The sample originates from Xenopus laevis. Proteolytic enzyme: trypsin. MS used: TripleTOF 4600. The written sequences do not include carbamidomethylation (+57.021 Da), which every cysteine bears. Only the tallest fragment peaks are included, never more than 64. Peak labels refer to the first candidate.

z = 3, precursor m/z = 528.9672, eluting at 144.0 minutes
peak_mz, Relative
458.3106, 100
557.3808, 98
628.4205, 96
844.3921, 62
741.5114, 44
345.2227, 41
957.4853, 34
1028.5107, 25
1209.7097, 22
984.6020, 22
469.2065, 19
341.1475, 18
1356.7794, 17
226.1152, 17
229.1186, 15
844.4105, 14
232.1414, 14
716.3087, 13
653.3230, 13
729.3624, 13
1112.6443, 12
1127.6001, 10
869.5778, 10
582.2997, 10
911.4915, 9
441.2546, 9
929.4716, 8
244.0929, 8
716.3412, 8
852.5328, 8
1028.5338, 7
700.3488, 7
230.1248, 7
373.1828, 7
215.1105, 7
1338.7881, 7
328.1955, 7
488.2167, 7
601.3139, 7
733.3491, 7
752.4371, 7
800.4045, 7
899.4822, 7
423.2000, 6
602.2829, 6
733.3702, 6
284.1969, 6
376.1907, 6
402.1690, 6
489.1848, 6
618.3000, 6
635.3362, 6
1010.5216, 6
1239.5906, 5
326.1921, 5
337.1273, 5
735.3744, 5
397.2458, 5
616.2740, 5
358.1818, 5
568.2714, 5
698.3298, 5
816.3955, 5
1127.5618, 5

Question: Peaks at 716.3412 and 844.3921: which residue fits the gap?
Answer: Between the peaks lies a gap of 128.0509, matching glutamine (Q), for which the residue mass is 128.0586.

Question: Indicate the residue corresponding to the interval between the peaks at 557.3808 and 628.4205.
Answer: The peaks are 71.0397 apart, matching alanine (A) with residue mass 71.0371.

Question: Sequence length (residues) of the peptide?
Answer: Its length is 14 residues.

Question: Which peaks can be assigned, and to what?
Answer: 215.11 y2-NH3; 229.12 b2; 232.14 y2; 244.09 QD internal; 284.20 LAV internal; 328.20 y3-NH3; 341.15 PQD internal; 345.22 y3; 358.18 b3-H2O; 376.19 b3; 458.31 y4; 469.21 PQDQ internal; 488.22 FPQD internal; 557.38 y5; 601.31 b5; 628.42 y6; 698.33 b6-H2O; 716.34 b6; 741.51 y7; 816.40 a7; 844.39 b7; 852.53 y8-NH3; 869.58 y8; 957.49 b8; 984.60 y9; 1010.52 b9-H2O; 1028.51 b9; 1112.64 y10; 1127.56 b10; 1209.71 y11; 1338.79 y12-H2O; 1356.78 y12

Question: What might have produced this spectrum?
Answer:
  VEFPQDQLAVLIGR (firm)

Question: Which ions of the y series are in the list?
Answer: y2, y3, y4, y5, y6, y7, y8, y9, y10, y11 and y12.

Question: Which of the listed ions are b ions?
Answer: b2, b3, b5, b6, b7, b8, b9 and b10.